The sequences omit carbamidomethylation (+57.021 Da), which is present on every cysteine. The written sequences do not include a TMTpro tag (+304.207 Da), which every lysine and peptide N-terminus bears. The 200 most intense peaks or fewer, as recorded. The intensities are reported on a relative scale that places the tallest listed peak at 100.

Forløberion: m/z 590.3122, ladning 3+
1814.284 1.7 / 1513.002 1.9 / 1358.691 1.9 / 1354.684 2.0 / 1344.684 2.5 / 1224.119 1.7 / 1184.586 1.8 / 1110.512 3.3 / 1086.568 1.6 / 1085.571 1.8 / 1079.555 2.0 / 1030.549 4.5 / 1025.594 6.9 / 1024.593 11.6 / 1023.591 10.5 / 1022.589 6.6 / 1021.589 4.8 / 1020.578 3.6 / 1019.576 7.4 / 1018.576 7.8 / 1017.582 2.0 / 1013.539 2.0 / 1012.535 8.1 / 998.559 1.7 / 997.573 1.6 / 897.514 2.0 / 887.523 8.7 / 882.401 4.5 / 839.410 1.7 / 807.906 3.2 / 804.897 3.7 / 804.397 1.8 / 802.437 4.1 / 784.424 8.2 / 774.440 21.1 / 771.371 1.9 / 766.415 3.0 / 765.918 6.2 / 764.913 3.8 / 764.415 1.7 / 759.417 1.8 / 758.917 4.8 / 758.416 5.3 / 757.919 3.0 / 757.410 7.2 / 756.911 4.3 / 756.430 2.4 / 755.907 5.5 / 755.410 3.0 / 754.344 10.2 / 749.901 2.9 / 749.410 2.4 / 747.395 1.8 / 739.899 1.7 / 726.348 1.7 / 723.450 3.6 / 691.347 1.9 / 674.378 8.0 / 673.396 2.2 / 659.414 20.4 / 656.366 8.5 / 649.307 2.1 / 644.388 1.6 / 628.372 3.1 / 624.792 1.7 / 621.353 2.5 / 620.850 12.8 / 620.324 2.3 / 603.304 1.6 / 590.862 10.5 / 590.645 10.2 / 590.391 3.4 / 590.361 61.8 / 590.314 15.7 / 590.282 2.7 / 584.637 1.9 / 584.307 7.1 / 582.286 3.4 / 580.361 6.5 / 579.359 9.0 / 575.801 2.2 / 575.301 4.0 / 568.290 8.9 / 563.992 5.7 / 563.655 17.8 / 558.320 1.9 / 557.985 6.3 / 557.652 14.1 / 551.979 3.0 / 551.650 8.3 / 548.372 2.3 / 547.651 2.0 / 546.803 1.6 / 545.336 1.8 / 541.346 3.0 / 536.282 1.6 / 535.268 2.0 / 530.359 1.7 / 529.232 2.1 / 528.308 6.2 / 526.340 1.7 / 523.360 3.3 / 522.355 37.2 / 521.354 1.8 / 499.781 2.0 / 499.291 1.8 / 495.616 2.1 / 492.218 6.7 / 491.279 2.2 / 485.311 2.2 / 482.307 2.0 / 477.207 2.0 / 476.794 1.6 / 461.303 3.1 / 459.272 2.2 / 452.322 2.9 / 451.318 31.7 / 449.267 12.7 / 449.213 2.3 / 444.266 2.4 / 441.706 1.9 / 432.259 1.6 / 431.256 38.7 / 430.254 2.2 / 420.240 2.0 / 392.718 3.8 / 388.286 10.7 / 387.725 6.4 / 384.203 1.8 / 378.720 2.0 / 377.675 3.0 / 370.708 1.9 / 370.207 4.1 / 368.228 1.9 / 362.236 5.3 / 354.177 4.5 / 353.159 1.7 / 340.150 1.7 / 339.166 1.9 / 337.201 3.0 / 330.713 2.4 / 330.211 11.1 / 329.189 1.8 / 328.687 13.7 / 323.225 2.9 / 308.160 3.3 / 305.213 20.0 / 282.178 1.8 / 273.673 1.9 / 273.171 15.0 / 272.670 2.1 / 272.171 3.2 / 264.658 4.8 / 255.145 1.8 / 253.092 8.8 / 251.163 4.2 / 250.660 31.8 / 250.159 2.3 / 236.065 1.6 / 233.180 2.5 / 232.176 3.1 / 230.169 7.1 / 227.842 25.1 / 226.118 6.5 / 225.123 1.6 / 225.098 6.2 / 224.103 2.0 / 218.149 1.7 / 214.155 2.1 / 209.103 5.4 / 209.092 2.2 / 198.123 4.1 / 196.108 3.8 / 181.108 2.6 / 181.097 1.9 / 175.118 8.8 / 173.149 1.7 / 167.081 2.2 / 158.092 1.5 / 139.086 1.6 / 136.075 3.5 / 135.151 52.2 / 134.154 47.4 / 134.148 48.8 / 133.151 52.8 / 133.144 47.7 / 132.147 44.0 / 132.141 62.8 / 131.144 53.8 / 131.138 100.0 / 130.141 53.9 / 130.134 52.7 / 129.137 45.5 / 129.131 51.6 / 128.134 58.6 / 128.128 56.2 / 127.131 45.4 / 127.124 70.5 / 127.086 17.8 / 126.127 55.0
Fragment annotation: y1 at 451.318; y2 at 522.355; y3 at 659.414; y3²⁺ at 330.211; y4 at 774.440; y4²⁺ at 387.725; y5 at 887.523; y5²⁺ at 444.266; y8²⁺ at 620.850; b1 at 362.236; b2 at 529.232; b4 at 754.344; b5 at 882.401; b7 at 1110.512; y4-H2O at 756.430; y4-NH3 at 757.410; y4-H2O²⁺ at 378.720; y6-H2O at 997.573; y6-NH3 at 998.559; y6-H2O²⁺ at 499.291; y6-NH3²⁺ at 499.781; b2-H3PO4 at 431.256; b3-H3PO4 at 528.308; b4-H3PO4 at 656.366; b5-H3PO4 at 784.424; b6-H3PO4 at 897.514; b7-H3PO4 at 1012.535; b8-H3PO4²⁺ at 575.301; a4 at 726.348; precursor-H3PO4³⁺ at 557.652; precursor-H2O³⁺ at 584.307; precursor³⁺ at 590.314; internal HA-CO at 181.108; internal PQ-CO at 198.123; internal HA at 209.103; internal DH-CO at 225.098; internal PQ at 226.118; internal DH at 253.092; internal PQQ at 354.177; internal QQI at 370.207; internal PQQID at 582.286; whole tag at 305.213; reporter ion at 126.127; reporter ion at 127.124; reporter ion at 127.131; reporter ion at 128.128; reporter ion at 128.134; reporter ion at 129.131; reporter ion at 129.137; reporter ion at 130.134; reporter ion at 130.141; reporter ion at 131.138; reporter ion at 131.144; reporter ion at 132.141; reporter ion at 132.147; reporter ion at 133.144; reporter ion at 133.151; reporter ion at 134.148; reporter ion at 134.154; reporter ion at 135.151; y3²⁺ iso1 at 330.713; b2-H3PO4 iso1 at 432.259; y1 iso1 at 452.322; y2 iso1 at 523.360; precursor-H3PO4³⁺ iso1 at 557.985; precursor-H3PO4³⁺ iso2 at 558.320; b8-H3PO4²⁺ iso1 at 575.801; precursor-H2O³⁺ iso1 at 584.637; precursor³⁺ iso1 at 590.645; y8²⁺ iso1 at 621.353; y4-NH3 iso1 at 758.416; y4-NH3 iso2 at 759.417; b7-H3PO4 iso1 at 1013.539
Call: GS[Phospho]PQQIDHAK
Estimated confidence: almost certain
Next best: none
Elemental formula: C61[13C]14H124N17[15N]4O25P; Calculated mass: 1767.9166 Da; Precursor error: -1.0 ppm; Intensity explained: 71%; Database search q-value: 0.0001; Organism: Homo sapiens

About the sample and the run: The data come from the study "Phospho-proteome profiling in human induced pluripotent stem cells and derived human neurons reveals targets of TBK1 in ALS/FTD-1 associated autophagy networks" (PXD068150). Species of origin: Homo sapiens. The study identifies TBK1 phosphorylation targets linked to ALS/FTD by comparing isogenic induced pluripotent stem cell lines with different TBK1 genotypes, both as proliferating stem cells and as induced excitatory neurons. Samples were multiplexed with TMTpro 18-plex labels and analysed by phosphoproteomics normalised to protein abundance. Experimental condition: method: TMTpro 18-plex, Orbitrap HCD MS2. Digestion enzyme: trypsin. The data were collected using HCD fragmentation.